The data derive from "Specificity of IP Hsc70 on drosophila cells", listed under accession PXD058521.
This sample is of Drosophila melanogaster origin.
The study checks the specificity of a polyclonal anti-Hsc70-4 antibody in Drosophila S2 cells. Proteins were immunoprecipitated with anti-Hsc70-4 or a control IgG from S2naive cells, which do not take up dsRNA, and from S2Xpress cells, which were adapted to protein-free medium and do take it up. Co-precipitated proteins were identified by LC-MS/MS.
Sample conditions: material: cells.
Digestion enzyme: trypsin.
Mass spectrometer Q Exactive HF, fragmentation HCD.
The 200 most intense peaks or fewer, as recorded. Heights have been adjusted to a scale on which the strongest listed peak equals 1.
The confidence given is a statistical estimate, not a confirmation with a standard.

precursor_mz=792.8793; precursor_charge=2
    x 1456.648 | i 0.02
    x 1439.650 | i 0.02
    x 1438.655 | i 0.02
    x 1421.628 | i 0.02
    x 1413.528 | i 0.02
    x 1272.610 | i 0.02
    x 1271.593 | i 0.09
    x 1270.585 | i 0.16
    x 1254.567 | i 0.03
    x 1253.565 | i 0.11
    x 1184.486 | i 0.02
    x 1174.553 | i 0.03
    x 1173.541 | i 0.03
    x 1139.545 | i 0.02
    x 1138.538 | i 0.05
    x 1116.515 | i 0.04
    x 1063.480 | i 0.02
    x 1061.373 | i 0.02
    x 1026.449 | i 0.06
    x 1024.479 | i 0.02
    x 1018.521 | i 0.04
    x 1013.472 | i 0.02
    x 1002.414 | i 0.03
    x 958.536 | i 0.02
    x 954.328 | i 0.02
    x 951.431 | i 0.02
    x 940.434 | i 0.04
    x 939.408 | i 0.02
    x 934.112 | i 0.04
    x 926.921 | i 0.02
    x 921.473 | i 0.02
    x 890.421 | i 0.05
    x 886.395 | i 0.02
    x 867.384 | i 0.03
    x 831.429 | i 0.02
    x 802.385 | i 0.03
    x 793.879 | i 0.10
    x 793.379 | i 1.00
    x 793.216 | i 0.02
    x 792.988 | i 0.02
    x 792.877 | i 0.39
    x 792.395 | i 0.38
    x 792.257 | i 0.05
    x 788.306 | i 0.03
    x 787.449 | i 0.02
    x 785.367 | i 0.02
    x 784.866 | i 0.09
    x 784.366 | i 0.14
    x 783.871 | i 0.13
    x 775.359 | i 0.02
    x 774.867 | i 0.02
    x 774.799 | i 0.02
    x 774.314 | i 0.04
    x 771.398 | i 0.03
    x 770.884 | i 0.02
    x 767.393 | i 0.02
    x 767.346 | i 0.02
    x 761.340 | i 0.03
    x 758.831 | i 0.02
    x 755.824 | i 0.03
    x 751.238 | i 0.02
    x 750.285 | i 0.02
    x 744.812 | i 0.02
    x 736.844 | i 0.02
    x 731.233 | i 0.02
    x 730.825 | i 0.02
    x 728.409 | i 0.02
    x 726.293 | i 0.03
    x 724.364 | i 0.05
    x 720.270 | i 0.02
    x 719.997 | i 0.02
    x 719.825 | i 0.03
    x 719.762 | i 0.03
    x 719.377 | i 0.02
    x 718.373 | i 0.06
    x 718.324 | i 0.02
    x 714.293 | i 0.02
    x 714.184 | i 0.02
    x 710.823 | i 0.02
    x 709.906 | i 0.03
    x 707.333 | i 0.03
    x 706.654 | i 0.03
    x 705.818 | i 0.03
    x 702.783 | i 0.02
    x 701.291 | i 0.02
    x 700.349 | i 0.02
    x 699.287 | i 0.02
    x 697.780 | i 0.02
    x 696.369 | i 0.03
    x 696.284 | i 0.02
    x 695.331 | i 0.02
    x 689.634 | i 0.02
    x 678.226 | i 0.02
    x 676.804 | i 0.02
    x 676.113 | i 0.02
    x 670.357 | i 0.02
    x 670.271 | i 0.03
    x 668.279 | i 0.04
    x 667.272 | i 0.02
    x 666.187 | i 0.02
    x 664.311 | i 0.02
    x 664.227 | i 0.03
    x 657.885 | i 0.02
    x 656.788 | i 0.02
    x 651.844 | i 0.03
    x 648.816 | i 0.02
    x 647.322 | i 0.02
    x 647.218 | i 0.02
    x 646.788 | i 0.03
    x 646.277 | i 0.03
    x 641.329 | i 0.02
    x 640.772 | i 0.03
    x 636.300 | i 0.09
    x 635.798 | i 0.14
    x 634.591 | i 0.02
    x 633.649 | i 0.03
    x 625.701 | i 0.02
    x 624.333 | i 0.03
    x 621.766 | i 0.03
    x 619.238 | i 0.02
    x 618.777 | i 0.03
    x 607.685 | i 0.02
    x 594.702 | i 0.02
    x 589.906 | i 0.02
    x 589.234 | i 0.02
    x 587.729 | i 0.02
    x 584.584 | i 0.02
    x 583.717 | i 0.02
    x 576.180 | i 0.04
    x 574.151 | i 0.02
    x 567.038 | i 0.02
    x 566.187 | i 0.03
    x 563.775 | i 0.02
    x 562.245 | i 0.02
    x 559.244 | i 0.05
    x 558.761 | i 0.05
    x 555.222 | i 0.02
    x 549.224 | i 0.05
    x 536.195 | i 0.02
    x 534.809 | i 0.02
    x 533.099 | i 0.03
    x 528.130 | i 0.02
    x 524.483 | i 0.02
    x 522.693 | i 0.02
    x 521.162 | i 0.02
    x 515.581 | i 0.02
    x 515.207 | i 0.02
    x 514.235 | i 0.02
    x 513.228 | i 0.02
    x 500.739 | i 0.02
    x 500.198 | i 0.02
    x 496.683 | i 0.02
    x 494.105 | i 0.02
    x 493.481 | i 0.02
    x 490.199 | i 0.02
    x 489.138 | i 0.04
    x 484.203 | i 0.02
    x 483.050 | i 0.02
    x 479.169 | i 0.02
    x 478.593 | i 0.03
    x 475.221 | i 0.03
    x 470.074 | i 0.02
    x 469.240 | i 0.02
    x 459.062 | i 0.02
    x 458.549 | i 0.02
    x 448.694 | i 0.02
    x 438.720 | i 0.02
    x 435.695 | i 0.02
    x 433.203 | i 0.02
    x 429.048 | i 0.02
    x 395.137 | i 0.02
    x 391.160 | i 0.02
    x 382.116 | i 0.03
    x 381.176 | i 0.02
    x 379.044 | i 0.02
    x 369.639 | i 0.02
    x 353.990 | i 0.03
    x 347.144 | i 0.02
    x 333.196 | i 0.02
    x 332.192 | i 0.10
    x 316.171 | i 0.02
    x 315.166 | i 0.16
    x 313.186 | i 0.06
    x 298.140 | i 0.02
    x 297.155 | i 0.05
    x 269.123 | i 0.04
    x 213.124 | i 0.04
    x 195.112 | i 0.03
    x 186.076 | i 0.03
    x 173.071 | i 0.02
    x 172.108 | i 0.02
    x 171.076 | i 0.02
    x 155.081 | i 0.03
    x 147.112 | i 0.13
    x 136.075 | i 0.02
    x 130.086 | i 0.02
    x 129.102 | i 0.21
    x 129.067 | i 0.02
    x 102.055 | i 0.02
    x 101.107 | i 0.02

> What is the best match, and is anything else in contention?
KGEPGPEGDTGLDGQK (almost certain, 99%)

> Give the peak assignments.
y1 = 147.112; y3 = 332.192; y7 = 718.373; y9 = 890.421; y11 = 1116.515; y11²⁺ = 558.761; y12 = 1173.541; y13 = 1270.585; y13²⁺ = 635.798; y15 = 1456.648; b3 = 315.166; b5 = 469.240; b7 = 695.331; b9 = 867.384; b11²⁺ = 513.228; b12 = 1138.538; b13 = 1253.565; b15 = 1438.655; b15²⁺ = 719.825; y1-H2O = 129.102; y1-NH3 = 130.086; b3-H2O = 297.155; b3-NH3 = 298.140; b13-NH3²⁺ = 618.777; b14-H2O²⁺ = 646.788; b15-NH3 = 1421.628; b15-H2O²⁺ = 710.823; a1 = 101.107; prec-H2O²⁺ = 783.871; prec²⁺ = 792.877; internal EPGP = 381.176; internal PEGDT = 500.198; imm(E) = 102.055; b3+i = 316.171; y3+i = 333.196; y13²⁺+i = 636.300; y7+i = 719.377; prec-H2O²⁺+i = 784.366; prec-H2O²⁺+2i = 784.866; prec-H2O²⁺+3i = 785.367; b12+i = 1139.545; y12+i = 1174.553; b13+i = 1254.567; y13+i = 1271.593; b15+i = 1439.650

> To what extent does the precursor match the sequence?
The computed m/z is 792.8786; the error is therefore +0.8 ppm.

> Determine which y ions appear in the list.
y1, y3, y7, y9, y11, y12, y13 and y15.

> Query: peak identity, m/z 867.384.
The ion b9 gives the peak at m/z 867.384; it corresponds to the first 9 residues (KGEPGPEGD), charge 1+.

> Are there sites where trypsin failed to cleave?
The sequence shows 1: after K1.